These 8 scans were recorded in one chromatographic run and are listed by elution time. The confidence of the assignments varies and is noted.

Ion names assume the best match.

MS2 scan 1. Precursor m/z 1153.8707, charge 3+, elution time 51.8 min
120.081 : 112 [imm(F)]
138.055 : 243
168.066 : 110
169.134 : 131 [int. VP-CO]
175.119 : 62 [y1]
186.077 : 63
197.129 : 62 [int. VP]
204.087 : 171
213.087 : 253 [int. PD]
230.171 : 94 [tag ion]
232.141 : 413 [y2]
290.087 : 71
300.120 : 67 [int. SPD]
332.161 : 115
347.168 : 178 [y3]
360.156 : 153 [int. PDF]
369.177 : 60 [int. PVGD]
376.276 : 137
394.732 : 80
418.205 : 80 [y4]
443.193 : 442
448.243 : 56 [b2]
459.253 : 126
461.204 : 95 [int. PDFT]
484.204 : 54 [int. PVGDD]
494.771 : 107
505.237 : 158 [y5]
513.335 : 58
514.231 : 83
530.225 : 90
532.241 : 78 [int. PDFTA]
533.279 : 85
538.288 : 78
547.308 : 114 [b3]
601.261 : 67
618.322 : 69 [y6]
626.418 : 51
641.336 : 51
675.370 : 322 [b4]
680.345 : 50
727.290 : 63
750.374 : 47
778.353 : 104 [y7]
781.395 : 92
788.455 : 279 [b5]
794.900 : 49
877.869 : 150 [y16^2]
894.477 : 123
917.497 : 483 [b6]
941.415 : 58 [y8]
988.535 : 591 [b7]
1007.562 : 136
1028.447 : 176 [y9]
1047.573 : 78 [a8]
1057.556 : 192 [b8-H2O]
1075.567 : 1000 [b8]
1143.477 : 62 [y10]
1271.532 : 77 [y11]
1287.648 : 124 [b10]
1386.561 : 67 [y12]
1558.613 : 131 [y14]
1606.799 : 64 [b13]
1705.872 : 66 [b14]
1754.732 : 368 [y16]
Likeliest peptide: (+229.16)-MSVQLEASPDFTAVPVGDDQDSYC(+57.02)LSAN(+0.98)GR, 99%
Formula: C143[13C]4H228N37[15N]O54S2
Error: +2.7 ppm
Bonds covered: 23 of 29

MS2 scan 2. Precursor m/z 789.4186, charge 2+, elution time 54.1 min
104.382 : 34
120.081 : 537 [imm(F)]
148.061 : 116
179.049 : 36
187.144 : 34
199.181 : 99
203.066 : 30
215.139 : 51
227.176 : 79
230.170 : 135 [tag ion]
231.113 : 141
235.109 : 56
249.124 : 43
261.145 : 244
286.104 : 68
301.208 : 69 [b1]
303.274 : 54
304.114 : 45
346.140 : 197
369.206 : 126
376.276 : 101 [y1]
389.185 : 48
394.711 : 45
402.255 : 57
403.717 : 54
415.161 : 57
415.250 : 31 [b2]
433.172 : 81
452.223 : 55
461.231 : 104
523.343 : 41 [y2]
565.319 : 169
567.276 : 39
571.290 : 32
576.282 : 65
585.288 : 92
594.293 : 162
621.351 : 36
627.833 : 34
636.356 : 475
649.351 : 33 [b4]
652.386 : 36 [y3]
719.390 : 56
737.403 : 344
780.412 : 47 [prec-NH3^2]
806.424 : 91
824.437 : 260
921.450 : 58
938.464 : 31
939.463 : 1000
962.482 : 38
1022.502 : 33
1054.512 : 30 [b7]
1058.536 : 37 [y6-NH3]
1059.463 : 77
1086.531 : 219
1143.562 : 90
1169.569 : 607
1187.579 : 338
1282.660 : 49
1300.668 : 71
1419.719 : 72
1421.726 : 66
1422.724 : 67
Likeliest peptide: (+229.16)-ANSFFEEFK(+229.16) selected as M+1, 50%

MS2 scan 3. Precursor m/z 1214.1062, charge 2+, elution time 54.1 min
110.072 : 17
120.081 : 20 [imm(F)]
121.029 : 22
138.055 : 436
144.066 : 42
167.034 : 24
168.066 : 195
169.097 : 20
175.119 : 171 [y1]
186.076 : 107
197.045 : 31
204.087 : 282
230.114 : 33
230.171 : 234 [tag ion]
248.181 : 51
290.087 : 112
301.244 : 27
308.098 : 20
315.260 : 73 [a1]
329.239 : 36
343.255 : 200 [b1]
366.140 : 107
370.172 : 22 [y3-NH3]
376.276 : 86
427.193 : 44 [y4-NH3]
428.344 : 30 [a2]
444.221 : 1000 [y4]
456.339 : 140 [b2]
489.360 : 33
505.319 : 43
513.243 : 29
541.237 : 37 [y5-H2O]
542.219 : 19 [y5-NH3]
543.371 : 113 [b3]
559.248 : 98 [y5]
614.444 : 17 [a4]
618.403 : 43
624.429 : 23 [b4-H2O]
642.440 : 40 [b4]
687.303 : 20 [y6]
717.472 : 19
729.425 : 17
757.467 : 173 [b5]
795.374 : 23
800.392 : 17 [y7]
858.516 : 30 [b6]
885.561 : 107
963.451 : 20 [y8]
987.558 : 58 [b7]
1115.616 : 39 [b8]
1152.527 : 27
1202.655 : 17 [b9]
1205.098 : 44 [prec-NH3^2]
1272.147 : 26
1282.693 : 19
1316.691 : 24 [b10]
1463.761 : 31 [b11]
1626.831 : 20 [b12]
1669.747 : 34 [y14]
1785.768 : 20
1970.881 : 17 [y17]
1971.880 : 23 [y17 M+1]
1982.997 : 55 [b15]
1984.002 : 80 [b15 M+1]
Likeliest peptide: (+229.16)-LISVDTEQSNFYLQN(+0.98)GPDR selected as M+1, 90%
Formula: C103[13C]4H165N26[15N]O37
Bonds covered: 16 of 18
From protein: Ceruloplasmin (Cp, Q61147)
Residues: 44-62
Species: Mus musculus

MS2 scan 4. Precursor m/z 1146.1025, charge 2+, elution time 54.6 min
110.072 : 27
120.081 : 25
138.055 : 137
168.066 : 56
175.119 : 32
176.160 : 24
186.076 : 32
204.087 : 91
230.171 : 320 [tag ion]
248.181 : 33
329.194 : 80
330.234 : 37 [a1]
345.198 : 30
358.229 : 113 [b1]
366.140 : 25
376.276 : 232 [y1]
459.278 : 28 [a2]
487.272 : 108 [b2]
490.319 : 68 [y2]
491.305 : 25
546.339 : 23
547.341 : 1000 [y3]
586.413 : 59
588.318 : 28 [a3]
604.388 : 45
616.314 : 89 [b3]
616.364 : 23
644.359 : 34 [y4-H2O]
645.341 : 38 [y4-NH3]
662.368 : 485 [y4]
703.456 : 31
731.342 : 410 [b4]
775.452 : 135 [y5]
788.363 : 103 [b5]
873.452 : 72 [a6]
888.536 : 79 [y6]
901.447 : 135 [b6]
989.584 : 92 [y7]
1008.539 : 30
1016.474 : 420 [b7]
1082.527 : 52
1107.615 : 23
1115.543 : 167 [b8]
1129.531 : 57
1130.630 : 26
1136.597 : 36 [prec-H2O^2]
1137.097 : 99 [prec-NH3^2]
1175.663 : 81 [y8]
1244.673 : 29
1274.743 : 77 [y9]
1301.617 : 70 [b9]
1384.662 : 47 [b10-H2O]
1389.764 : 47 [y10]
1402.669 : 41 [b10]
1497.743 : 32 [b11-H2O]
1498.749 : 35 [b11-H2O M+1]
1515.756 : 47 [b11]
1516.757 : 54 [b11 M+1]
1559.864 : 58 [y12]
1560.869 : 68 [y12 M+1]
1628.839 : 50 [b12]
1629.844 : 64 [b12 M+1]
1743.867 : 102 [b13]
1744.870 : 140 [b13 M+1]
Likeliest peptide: (+229.16)-QEEDGIDVWTLLN(+0.98)GNK(+229.16) selected as M+1, 90%
Formula: C95[13C]8H162N22[15N]2O34
Bonds covered: 15 of 15
From protein: Selenoprotein P (Selenop, P70274)
Residues: 116-131
Species: Mus musculus

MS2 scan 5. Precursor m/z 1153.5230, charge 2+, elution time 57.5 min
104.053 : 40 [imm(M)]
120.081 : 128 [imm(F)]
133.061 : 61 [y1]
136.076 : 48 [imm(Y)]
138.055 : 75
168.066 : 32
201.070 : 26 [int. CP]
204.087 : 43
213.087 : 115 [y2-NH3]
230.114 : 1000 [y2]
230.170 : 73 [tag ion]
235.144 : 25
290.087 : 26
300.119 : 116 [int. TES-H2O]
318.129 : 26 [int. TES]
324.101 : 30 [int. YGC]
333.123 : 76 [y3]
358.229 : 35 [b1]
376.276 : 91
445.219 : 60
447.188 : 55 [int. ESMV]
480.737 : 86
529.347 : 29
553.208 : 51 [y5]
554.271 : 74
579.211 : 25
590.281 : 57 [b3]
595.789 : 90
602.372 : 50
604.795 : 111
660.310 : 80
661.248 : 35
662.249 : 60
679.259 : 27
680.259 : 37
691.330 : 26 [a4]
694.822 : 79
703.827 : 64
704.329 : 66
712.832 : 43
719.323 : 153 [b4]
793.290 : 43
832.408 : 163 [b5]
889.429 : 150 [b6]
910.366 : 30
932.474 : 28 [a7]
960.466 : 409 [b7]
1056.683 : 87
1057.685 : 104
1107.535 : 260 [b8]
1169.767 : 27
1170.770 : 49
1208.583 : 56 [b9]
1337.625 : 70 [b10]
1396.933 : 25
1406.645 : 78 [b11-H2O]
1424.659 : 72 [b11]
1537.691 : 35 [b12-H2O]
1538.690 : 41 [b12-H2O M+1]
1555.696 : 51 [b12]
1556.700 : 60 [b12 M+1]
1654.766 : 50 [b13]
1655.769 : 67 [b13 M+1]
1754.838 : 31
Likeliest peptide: (+229.16)-QCEELGAFTESMVVYGCPN, 99%
Formula: C96[13C]4H153N22[15N]O33S3
Error: +2.0 ppm
Bonds covered: 16 of 18
From protein: Complement C3 (C3, P01027)
Residues: 1645-1663
Species: Mus musculus

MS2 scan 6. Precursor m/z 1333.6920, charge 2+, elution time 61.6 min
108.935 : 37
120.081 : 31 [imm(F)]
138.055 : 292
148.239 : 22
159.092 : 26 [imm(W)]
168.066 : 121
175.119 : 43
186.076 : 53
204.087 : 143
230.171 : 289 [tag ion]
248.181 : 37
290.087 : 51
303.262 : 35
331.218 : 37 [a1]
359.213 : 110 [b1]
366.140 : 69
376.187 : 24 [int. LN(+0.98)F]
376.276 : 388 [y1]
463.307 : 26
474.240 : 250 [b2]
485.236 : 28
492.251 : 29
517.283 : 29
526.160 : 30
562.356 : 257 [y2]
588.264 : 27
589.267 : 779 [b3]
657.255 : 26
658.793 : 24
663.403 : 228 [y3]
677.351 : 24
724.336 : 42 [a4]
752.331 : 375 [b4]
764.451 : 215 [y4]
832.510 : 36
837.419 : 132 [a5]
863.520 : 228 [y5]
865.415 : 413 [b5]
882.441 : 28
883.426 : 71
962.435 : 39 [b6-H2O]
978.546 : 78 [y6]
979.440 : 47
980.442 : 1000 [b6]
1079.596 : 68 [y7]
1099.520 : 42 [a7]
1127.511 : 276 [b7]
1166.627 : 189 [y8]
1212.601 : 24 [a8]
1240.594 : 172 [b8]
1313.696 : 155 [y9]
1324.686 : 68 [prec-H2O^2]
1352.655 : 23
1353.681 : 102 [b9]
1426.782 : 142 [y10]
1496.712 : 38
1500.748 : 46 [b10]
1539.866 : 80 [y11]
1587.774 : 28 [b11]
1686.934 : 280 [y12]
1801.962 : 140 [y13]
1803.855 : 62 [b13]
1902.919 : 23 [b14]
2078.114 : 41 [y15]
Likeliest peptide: (+229.16)-EDDYLN(+0.98)FILFSTDVTTWK(+229.16), 99%
Formula: C119[13C]8H186N22[15N]2O38
Error: +4.7 ppm
Bonds covered: 17 of 17
From protein: Inter-alpha-trypsin inhibitor heavy chain H3 (Itih3, Q61704)
Residues: 316-333
Species: Mus musculus

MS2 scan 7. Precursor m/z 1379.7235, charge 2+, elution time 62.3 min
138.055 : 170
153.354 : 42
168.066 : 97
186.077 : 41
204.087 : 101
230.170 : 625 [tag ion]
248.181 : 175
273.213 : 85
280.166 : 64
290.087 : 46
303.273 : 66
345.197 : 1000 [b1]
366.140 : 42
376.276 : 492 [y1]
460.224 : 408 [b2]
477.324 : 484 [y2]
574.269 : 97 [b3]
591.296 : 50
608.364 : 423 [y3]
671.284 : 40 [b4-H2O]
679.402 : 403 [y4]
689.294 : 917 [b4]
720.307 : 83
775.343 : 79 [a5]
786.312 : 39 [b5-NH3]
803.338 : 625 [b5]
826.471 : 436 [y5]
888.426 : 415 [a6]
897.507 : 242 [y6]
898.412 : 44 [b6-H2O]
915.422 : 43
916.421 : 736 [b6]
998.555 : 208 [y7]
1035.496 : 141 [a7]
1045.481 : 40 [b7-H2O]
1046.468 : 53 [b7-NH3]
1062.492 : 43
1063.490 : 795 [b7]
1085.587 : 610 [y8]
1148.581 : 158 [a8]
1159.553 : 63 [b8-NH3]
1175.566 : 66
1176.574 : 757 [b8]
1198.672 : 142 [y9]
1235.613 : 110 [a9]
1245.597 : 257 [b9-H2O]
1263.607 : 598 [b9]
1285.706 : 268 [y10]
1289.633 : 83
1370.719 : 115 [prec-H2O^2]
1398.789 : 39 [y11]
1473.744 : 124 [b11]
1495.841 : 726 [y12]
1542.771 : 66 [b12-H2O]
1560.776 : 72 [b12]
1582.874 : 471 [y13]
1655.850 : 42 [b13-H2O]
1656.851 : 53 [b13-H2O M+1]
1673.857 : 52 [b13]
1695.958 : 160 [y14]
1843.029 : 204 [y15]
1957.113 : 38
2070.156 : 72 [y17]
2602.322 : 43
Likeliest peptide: (+229.16)-N(+0.98)DNDNIFLSPLSISTAFAMTK(+229.16), 99%
Formula: C117[13C]8H198N26[15N]2O39S
Error: +0.9 ppm
Bonds covered: 20 of 20
From protein: Antithrombin-III (Serpinc1, P32261)
Residues: 104-124
Species: Mus musculus

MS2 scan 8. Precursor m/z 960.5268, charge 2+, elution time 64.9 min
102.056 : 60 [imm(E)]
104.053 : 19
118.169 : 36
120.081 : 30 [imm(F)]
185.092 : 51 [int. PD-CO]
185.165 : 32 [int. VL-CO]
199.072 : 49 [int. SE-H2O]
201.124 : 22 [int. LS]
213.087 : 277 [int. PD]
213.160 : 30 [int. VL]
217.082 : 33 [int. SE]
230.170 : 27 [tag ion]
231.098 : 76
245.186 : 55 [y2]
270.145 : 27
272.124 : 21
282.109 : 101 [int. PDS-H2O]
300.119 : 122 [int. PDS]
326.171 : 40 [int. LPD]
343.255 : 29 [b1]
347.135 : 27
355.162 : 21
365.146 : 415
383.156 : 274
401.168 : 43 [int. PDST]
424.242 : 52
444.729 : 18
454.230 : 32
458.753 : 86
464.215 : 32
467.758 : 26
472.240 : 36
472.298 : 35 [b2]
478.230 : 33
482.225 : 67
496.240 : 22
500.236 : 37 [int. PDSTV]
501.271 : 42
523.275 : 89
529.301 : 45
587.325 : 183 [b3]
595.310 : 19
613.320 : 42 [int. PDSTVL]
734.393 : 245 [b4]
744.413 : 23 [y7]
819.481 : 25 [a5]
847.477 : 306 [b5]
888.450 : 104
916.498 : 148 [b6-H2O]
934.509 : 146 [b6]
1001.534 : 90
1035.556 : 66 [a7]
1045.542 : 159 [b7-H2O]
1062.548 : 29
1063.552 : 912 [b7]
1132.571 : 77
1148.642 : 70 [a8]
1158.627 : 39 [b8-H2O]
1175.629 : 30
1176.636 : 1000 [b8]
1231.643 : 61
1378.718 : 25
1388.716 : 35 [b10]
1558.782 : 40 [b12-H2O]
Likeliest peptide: (+229.16)-IEDFLSELPDSTVLL, 99%
Formula: C85[13C]4H143N16[15N]O29
Error: +2.5 ppm
Bonds covered: 10 of 14
From protein: Alpha-2-antiplasmin (Serpinf2, Q61247)
Residues: 216-230
Species: Mus musculus
Termini: one end was not made by the enzyme

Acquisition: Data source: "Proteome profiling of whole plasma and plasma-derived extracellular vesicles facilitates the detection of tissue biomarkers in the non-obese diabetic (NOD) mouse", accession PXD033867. Derived from Mus musculus. Plasma from pre-diabetic NOD mice (a type 1 diabetes model) was profiled as whole depleted plasma and as plasma-derived extracellular vesicle fractions. The aim was to test whether parallel analysis increases proteome depth and helps find tissue-enriched proteins. The proteins underwent trypsin digestion. Data were collected with HCD fragmentation on Q Exactive HF.